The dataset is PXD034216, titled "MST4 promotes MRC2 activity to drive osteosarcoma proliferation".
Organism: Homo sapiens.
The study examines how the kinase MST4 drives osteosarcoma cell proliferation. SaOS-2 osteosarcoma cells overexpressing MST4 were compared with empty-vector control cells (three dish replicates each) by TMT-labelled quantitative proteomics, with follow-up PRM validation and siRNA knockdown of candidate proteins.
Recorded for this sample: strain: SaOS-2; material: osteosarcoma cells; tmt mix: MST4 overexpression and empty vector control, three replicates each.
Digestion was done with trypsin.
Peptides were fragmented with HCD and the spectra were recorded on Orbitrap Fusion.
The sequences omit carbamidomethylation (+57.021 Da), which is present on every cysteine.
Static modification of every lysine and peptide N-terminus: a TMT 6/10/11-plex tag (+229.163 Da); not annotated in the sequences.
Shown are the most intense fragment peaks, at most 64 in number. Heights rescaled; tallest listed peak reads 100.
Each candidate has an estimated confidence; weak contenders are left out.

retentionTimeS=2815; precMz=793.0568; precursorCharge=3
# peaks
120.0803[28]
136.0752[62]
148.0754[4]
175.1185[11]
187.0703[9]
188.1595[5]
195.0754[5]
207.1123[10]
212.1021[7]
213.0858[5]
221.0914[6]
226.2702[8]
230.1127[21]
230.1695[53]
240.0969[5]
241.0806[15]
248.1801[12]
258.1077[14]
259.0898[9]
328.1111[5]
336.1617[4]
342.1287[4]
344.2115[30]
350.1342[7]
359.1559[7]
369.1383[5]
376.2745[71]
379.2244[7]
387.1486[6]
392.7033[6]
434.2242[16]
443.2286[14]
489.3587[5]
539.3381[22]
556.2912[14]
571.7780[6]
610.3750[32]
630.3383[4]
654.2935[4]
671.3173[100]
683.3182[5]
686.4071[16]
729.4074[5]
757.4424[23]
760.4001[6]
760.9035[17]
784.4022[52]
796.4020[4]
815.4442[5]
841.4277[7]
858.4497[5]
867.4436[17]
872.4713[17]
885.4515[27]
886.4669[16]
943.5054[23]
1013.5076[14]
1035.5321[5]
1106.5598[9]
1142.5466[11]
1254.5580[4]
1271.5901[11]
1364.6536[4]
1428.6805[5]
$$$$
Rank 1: NFQMEVLSGEQNM[Oxidation]M[Oxidation]TK, probability 0.90
Modified residues: oxidation on M13 and oxidation on M14
Calculated mass: 2376.1529 Da
Precursor mass error: -1.8 ppm
Intensity explained: 25%
Cleavages seen: 5 of 15
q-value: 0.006
Protein match: tRNA (guanine(37)-N(1))-methyltransferase (TRMT5, Q32P41)
Position in protein: 249-264
Residues whose order the peaks leave open: F2-G9, N12-T15
Annotated peaks: y_1 376.2745, b_1 344.2115, F immonium 120.0803, y_5 885.4515, y_5-H2O 867.4436, y_5-H2O^2 434.2242, y_6 1013.5076, y_5^2 443.2286, y_7 1142.5466, y_7^2 571.7780, b_10 1364.6536